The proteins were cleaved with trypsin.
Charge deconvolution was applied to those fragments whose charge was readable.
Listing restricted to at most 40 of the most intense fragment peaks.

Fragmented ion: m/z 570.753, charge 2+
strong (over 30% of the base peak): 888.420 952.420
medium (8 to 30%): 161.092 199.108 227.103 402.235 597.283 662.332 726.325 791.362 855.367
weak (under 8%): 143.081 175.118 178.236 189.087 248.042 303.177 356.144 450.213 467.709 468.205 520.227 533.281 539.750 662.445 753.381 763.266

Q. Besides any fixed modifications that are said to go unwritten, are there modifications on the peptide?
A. Yes; oxidation on M7.

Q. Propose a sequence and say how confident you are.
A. TSPEEFM(ox)QR
Confidence in the match: firm

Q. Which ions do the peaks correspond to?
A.
161.09  a2+
175.12  y1+
189.09  b2+
199.11  int. PE-CO
227.10  int. PE
303.18  y2+
356.14  int. PEE
450.21  y3+
467.71  y7-H2O++
468.21  y7-NH3++
520.23  y8++
533.28  y4-CH4SO+
597.28  y4+
726.33  y5+
855.37  y6+
888.42  y7-CH4SO+
952.42  y7+